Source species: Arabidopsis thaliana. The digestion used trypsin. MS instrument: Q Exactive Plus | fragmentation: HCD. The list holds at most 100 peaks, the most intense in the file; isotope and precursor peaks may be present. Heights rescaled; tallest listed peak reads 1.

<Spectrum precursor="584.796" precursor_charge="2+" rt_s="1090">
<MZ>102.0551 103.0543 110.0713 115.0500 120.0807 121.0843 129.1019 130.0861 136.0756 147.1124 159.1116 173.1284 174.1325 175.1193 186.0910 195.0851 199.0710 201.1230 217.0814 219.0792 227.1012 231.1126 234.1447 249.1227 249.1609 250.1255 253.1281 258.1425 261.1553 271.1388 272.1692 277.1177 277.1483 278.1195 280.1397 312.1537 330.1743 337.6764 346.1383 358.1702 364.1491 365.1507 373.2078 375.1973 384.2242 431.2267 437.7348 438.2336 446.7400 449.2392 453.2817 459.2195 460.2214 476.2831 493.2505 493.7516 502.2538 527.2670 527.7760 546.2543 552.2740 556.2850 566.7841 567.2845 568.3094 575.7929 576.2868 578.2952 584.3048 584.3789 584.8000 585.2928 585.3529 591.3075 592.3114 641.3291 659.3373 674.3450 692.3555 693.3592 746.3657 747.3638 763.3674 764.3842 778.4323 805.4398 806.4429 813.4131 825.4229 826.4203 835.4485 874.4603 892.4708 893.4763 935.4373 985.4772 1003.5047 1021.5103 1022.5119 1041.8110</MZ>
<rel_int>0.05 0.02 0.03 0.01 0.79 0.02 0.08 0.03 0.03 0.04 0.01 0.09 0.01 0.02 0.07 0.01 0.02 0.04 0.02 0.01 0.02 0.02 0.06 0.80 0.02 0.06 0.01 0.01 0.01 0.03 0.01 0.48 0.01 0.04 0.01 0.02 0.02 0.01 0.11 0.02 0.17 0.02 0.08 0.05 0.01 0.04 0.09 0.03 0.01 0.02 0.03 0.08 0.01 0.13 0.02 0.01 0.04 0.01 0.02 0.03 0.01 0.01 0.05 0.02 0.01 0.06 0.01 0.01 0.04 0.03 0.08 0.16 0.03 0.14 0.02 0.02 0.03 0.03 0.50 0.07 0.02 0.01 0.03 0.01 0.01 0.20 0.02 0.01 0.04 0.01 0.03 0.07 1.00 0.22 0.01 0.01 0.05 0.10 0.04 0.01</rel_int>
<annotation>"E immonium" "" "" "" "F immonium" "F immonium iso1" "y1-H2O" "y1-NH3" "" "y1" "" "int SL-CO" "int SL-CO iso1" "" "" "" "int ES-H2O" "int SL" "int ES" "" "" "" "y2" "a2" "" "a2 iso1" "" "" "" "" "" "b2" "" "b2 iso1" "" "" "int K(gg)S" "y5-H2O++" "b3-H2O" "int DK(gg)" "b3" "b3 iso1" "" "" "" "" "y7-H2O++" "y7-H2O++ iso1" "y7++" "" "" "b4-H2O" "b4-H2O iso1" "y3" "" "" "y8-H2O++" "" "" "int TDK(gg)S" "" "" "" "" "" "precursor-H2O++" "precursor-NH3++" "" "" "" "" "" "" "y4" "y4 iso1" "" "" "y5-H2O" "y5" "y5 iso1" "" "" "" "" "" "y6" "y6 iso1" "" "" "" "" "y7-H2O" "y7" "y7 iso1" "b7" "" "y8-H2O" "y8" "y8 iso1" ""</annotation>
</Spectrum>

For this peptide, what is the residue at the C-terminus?
Lysine (K)

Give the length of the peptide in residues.
Residues: 9.

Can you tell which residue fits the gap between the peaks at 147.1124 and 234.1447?
Observed difference: 87.0323. Matching residue: serine (S). Residue mass: 87.0320.

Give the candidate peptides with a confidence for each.
  FESLTDK(gg)SK, 0.99

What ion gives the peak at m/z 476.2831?
You are looking at y3 at m/z 476.2831, which corresponds to the last 3 residues (KSK), charge 1+.

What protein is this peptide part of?
Heat shock protein 90-1 (HSP90-1, P27323), residues 48 to 56 (shared; other genes: 15).

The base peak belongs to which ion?
m/z 892.4708 represents y7, namely the last 7 residues (SLTDKSK), charge 1+.

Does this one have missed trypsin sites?
None were missed.